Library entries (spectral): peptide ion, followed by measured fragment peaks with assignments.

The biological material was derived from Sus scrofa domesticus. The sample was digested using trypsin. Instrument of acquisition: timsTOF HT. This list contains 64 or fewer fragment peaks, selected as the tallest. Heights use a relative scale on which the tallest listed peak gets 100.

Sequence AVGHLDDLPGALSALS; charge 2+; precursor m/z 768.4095
219.129;2.8, 254.143;2.5, 377.204;3.6 "y4", 408.219;6.9, 426.239;2.2, 478.274;3.2 "b5",
490.270;2.8, 509.765;2.2, 510.270;5.7, 579.796;3.8, 581.309;3.5, 593.298;2.6 "b6",
610.342;7.7, 612.348;3.2, 615.320;8.8, 624.823;2.3, 651.336;4.4, 655.341;2.9,
672.324;2.8, 679.367;2.8, 690.320;4.3 "b7-H2O", 697.386;2.6 "y8-H2O", 702.810;2.3, 708.329;13.1 "b7",
715.397;17.5 "y8", 733.366;2.6, 738.369;3.0, 746.388;3.0, 760.388;2.9, 793.421;8.9 "a8",
803.404;5.5 "b8-H2O", 821.414;70.5 "b8", 847.427;2.8, 901.536;2.1, 918.469;3.2 "b9", 933.462;8.3,
947.447;5.0, 957.506;6.0, 975.489;42.1 "b10", 988.549;2.4, 1028.529;7.3 "b11-H2O", 1044.498;2.7,
1046.526;100.0 "b11", 1088.570;4.1, 1097.527;2.4, 1115.542;3.0, 1117.590;3.0, 1131.610;8.7 "a12",
1159.608;58.7 "b12", 1186.583;8.2, 1201.608;4.6, 1204.589;7.0, 1228.626;100.0 "b13-H2O", 1246.647;33.5 "b13",
1271.673;7.7, 1299.661;65.1 "b14-H2O", 1317.663;26.4 "b14", 1430.773;7.7 "b15", 1492.743;6.1, 1517.798;19.7,
1520.775;6.1, 1534.781;23.8, 1536.784;50.1, 1537.787;89.4
Confidence: near certain

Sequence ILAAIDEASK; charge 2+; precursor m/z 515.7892
227.169;1.8, 298.207;1.5 "b3", 371.187;1.1, 404.154;1.3, 412.288;1.6, 434.230;1.6 "y4",
440.213;2.1, 460.215;1.8, 473.253;2.1, 482.219;2.1, 500.232;2.1, 510.213;1.0,
543.293;1.9, 549.248;14.6 "y5", 585.322;1.6, 587.266;2.2, 596.336;1.1, 658.302;1.7,
662.333;14.3 "y6", 675.371;1.1, 684.351;1.2, 705.322;1.1, 712.275;1.1, 715.362;1.6 "y7-H2O",
717.343;2.0, 733.374;19.8 "y7", 742.391;1.1, 786.394;2.0 "y8-H2O", 803.386;1.1, 804.410;100.0 "y8",
874.453;1.1, 910.492;1.1, 911.328;1.2, 917.493;28.6 "y9", 932.462;2.6, 969.464;1.2,
996.530;1.5, 1105.514;1.1
Confidence: near certain